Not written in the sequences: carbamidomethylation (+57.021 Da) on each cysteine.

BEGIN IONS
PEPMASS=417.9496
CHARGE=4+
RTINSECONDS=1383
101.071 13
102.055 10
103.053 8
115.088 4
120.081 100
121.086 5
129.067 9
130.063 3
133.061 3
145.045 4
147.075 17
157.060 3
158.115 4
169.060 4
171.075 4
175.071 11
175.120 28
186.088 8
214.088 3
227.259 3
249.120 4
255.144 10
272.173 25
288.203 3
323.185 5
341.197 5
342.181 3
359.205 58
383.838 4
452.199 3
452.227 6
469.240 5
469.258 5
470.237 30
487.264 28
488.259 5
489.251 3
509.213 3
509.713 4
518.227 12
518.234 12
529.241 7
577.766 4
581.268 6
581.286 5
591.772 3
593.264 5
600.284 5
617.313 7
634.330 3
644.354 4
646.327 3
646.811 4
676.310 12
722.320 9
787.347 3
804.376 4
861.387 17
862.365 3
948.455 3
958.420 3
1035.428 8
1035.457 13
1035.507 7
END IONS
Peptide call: SSGQFRQEDFQSPR, 90%
Modifications: none | Elemental formula: C70H105N23O25 | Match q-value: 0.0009 | Precursor neutral mass: 1667.769 Da | Order taken from the database: G3-D9
Peak identities:
m/z 101.071: imm Q
m/z 102.055: imm E
m/z 120.081: imm F
m/z 121.086: imm F iso1
m/z 147.075: a2
m/z 157.060: b2-H2O
m/z 175.071: b2
m/z 175.120: y1
m/z 186.088: int. GQ
m/z 214.088: b3-H2O
m/z 255.144: y2-NH3
m/z 272.173: y2
m/z 341.197: y3-H2O
m/z 342.181: y3-NH3
m/z 359.205: y3
m/z 452.199: b8-NH3^2+
m/z 469.258: y4-H2O
m/z 470.237: y4-NH3
m/z 487.264: y4
m/z 488.259: y4 iso1
m/z 489.251: int. GQFR
m/z 509.213: b9-H2O^2+
m/z 509.713: b9-NH3^2+
m/z 518.227: b9^2+
m/z 529.241: int. RQED
m/z 591.772: b10^2+
m/z 617.313: y5-NH3
m/z 634.330: y5
m/z 646.327: y10-H2O^2+
m/z 861.387: y7-NH3
m/z 1035.457: b9

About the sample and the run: Species: Vitis vinifera. The sample: material: leaf apoplastic fluid; extract: apoplastic proteins, methanol/ammonium acetate precipitated, in-gel trypsin digest. The protease here was trypsin. Instrument for these spectra: TripleTOF 6600.